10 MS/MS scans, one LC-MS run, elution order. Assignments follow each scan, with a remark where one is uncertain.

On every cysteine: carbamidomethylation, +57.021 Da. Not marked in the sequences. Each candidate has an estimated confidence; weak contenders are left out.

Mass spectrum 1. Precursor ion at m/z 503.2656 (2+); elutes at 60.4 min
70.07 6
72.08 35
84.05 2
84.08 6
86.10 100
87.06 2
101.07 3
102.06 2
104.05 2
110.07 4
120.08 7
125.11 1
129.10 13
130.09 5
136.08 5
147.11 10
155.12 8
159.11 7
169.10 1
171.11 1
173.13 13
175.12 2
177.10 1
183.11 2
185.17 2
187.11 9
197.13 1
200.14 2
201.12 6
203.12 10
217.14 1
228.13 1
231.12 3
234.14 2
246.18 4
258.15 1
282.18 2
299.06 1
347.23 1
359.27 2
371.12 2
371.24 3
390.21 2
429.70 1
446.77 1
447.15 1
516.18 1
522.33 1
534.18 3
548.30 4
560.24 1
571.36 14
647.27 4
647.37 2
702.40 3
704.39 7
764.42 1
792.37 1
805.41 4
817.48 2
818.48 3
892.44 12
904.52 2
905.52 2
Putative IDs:
* LSN[Ammonia-loss]GEYLVK: likely, 70%
* something else: unlikely, 30%
Measured neutral mass: 1004.517 Da
What each peak is:
Imm-V 72.08
Imm-E-18 84.05
Imm-K-17 84.08
Imm-L/I 86.10
Imm-E 102.06
y1-18 129.10
y1-17 130.09
Imm-Y 136.08
y1 147.11
a2 173.13
b2-18 183.11
b2 201.12
y2 246.18
y3 359.27
int SN[Ammonia-loss]GE 371.12
int N[Ammonia-loss]GEY 447.15
y4 522.33
b6 647.27
y7 805.41
y8 892.44

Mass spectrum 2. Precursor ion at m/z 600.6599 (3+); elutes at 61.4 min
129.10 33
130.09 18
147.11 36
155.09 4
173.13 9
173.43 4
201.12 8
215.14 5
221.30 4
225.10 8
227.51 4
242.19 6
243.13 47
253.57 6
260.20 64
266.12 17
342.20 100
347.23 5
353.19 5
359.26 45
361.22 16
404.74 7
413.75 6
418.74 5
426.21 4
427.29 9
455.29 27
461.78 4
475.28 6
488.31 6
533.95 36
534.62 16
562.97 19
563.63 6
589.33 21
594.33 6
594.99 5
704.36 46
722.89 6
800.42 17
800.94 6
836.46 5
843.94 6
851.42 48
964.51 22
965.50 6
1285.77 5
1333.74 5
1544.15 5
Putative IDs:
* LTHQKLDLFDNQSIK: likely, 75%
* something else: unlikely, 25%
Measured neutral mass: 1798.958 Da
What each peak is:
y1-18 129.10
y1-17 130.09
y1 147.11
b2 215.14
y2-18 242.19
y2 260.20
int LDL 342.20
y3 347.23
b6(2+) 361.22
b7(2+) 418.74
b8(2+) 475.28
y14(3+) 562.97
y5 589.33
p-17(3+) 594.99
y6 704.36
b7 836.46
y14(2+) 843.94
y7 851.42
y8 964.51

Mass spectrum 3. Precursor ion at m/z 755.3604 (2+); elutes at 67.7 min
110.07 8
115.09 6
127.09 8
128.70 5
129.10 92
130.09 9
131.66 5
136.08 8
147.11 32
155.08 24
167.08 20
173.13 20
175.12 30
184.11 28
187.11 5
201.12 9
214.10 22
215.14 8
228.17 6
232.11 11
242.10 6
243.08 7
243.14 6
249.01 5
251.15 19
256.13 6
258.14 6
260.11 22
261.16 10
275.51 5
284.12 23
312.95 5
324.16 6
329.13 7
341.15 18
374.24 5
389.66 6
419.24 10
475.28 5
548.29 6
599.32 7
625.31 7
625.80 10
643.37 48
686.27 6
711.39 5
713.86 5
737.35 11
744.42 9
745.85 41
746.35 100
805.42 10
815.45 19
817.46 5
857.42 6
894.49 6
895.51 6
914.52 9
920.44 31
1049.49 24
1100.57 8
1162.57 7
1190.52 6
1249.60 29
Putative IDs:
* QMSLEDEKELMR as its M+1 isotope: confident, 99%
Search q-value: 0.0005
Measured neutral mass: 1508.706 Da (M+1 peak)
Residues the ladder does not order: Q1-M2, E7-K8, L10-M11
What each peak is:
y1 175.12
a2 232.11
b2-18 242.10
b2-17 243.08
b2 260.11
b3-18 329.13
y3 419.24
y4 548.29
y10(2+) 625.31
b6-18 686.27
p-18(2+) 745.85
p-17(2+) 746.35
y6 805.42
y7 920.44
y8 1049.49
y9 1162.57
y10 1249.60

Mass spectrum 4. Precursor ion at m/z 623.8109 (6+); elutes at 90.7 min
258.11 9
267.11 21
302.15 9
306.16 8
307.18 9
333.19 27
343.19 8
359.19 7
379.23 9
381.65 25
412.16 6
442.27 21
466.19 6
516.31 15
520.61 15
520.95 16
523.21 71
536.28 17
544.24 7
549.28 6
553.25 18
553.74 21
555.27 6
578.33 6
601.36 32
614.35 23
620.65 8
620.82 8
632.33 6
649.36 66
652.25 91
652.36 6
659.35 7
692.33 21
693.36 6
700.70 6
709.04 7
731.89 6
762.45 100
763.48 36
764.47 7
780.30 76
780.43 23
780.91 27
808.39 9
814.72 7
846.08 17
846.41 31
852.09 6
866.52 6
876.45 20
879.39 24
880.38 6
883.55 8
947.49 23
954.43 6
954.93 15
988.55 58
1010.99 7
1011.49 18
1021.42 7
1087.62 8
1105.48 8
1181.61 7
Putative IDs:
* EHYKEGDEIVICHVSELHPPALPHALATEEWK as its M+3 isotope: probable, 90%
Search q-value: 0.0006
Measured neutral mass: 3736.822 Da (M+3 peak)
Residues the ladder does not order: E1-H2, Y3-H13, V14-H18, P20-L22, P23-H24, L26-A27, T28-E30, W31-K32
What each peak is:
b2 267.11
y2 333.19
b3-18 412.16
y14(3+) 520.61
y14(3+)+i 520.95
y5 692.33
y19(3+) 709.04
y13(2+) 731.89
y14(2+) 780.43
b22(3+) 852.09
y7 876.45
y8 947.49
b16-18(2+) 954.43
b16-17(2+) 954.93
b17-18(2+) 1010.99
b17-17(2+) 1011.49
y10 1181.61

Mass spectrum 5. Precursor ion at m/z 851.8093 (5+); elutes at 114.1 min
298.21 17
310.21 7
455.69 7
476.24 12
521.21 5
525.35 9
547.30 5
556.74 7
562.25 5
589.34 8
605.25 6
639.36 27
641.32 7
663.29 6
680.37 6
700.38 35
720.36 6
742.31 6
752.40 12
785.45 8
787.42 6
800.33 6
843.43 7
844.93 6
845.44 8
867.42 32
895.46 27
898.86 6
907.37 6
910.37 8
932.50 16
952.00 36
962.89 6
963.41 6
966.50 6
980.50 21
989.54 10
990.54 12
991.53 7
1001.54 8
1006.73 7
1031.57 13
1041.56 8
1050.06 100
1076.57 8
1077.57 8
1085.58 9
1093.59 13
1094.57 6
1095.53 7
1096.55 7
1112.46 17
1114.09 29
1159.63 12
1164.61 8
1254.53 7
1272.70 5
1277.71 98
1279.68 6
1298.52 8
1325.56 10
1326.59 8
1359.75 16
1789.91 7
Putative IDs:
* VNPSQTHNNMMAWGQDNTGAPVLTDDVSLQVFMEHLKK as its M+2 isotope: probable, 90%
* VNPSQTHNNMMAWGQDN[Deamidated]TGAPVLTDDVSLQVFMEHLKK as its M+1 isotope: unlikely, 5%
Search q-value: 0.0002
Measured neutral mass: 4254.010 Da (M+2 peak)
Residues the ladder does not order: V1-M10, W13-N17, D26-V27, M33-E34, H35-K38
What each peak is (first sequence):
int PVL 310.21
y4 525.35
b10(2+) 562.25
int PVLTDD 641.32
b12(2+) 663.29
y11(2+) 680.37
y18(3+) 700.38
y6 785.45
y13(2+) 787.42
y14(2+) 844.93
y15(2+) 895.46
y7 932.50
y16(2+) 952.00
b17(2+) 963.41
y17(2+) 1001.54
y8 1031.57
y18-17(2+) 1041.56
y18(2+) 1050.06
y19-18(2+) 1076.57
y19(2+) 1085.58
y20(2+) 1114.09
y9 1159.63
y21(2+) 1164.61
b11 1254.53
y10 1272.70
b12 1325.56
y11 1359.75
y15 1789.91

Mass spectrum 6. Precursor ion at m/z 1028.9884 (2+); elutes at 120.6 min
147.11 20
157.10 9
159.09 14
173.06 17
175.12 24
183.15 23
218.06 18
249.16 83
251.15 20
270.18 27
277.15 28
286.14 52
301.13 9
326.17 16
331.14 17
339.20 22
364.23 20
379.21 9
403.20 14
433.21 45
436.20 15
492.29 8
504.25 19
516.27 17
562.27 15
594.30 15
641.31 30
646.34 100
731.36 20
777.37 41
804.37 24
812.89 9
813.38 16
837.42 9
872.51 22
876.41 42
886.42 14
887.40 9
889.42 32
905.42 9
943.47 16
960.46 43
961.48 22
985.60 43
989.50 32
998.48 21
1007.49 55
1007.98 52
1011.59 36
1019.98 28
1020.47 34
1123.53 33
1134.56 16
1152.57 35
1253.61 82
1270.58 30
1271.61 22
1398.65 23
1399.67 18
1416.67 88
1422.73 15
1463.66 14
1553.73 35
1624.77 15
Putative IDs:
* [Carbamyl]-ELFAHYTYLSMAAHFGR: probable, 90%
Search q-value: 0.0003
Measured neutral mass: 2055.962 Da
Residues the ladder does not order: S10-A13, F15-G16
What each peak is:
b1 173.06
y1 175.12
int YL-28 249.16
int YL 277.15
b2 286.14
int HY 301.13
y3 379.21
int LSMA 403.20
b3 433.21
b4 504.25
y4 516.27
b5 641.31
y13(2+) 777.37
b6 804.37
y14(2+) 812.89
y14(2+)+i 813.38
y8 876.41
y15(2+) 886.42
b7-18 887.40
b7 905.42
y9 989.50
p-18(2+) 1019.98
p-17(2+) 1020.47
y10-18 1134.56
y10 1152.57
y11 1253.61
y12-18 1398.65
y12 1416.67
y13 1553.73
y14 1624.77

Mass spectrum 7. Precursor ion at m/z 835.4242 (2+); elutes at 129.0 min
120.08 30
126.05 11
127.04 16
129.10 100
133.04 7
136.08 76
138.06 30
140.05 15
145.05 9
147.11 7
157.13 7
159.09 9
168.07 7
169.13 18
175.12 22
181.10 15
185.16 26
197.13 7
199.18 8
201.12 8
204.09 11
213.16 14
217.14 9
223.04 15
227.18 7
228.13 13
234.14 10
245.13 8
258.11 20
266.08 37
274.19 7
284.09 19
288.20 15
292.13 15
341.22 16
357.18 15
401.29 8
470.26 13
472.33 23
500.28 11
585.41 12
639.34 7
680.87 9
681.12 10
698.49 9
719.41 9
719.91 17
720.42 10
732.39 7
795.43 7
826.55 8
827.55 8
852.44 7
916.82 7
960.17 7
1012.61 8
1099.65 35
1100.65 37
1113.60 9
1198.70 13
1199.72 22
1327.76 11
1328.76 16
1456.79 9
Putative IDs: no confident match
Measured neutral mass: 1668.834 Da

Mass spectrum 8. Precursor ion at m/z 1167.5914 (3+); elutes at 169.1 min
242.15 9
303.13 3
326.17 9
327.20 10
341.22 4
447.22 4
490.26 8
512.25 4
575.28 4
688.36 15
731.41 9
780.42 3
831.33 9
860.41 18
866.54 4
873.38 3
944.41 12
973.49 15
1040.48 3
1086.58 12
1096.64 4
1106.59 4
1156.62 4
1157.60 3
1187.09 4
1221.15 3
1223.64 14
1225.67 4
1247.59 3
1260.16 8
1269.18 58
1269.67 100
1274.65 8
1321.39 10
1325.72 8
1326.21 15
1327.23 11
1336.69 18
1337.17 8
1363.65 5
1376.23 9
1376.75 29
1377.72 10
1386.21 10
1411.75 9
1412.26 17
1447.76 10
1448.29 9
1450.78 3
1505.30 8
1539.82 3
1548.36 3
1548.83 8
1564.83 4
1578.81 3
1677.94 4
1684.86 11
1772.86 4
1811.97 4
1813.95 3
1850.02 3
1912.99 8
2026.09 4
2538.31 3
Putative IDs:
* GMSQSDAATIPEVWLTSFQLLHLLGDIQQGDK as its M+2 isotope: probable, 90%
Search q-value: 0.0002
Measured neutral mass: 3499.752 Da (M+2 peak)
Residues the ladder does not order: G1-A7, P11-V13, S17-L21, G25-D26, Q29-K32
What each peak is:
int SQS 303.13
int PEV 326.17
y4 447.22
int PEVW 512.25
y5 575.28
y6 688.36
y14-18(2+) 780.42
b9-18 831.33
y8 860.41
b10-18 944.41
y9 973.49
y10 1086.58
y19(2+) 1106.59
y11 1223.64
y22-18(2+) 1260.16
y22(2+) 1269.18
y22(2+)+i 1269.67
y23(2+) 1325.72
y24(2+) 1376.23
y25(2+) 1411.75
y25(2+)+i 1412.26
y28-17(2+) 1539.82
y16 1811.97
y17 1912.99
y18 2026.09

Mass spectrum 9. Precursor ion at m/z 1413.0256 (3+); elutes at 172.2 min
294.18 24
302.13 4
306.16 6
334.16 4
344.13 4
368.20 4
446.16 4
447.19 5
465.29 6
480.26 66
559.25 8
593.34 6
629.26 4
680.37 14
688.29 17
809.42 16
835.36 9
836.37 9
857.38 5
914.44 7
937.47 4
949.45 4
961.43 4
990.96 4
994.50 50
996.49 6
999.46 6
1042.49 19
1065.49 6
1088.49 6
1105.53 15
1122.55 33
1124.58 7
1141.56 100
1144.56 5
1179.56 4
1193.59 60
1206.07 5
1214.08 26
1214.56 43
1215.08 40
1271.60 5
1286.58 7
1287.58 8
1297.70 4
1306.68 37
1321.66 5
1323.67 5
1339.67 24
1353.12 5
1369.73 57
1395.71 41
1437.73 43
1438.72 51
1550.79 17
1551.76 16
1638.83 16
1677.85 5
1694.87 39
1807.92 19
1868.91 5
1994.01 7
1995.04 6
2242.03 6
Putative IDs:
* DSVYAQLHQVPTPDMSVEMLNALGSIMLAQGQESIWFK as its M+3 isotope: possible, 55%
* DSVYAQLHQVPTPDMSVEMLN[Deamidated]ALGSIMLAQGQESIWFK as its M+2 isotope: possible, 40%
Measured neutral mass: 4236.055 Da (M+3 peak)
What each peak is (first sequence):
y2 294.18
b3 302.13
int WF-28 306.16
int WF 334.16
int PDM 344.13
b4-18 447.19
y3 480.26
y4 593.34
int PTPDMS 629.26
y5 680.37
y6 809.42
b8 914.44
y7 937.47
b18-17(2+) 990.96
y8 994.50
b18(2+) 999.46
b9 1042.49
y9-17 1105.53
y9 1122.55
b10 1141.56
y10 1193.59
b22(2+) 1214.08
y11 1306.68
b12-18 1321.66
b12 1339.67
y12 1437.73
y13 1550.79
b14 1551.76
y15-17 1677.85
y15 1694.87
y16 1807.92
b17 1868.91
b20 2242.03

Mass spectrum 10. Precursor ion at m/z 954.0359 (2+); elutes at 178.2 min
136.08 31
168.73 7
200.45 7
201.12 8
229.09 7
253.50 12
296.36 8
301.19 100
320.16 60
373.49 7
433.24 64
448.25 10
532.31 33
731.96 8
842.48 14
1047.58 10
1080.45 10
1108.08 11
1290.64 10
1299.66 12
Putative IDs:
* [Carbamyl]-LYLVQSLVTLSQAFPGK: possible, 40%
* something else: possible, 60%
Measured neutral mass: 1906.057 Da
What each peak is:
Imm-Y 136.08
int SL 201.12
y3 301.19
b2 320.16
b3 433.24
y4 448.25
b4 532.31
b7-18 842.48
y10 1047.58

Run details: The sample comes from Nematostella vectensis. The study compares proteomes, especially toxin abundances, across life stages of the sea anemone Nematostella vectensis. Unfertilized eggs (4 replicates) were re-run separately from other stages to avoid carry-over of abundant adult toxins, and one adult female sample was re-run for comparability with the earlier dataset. Proteins were proteolysed with trypsin. These are HCD spectra acquired on Q Exactive.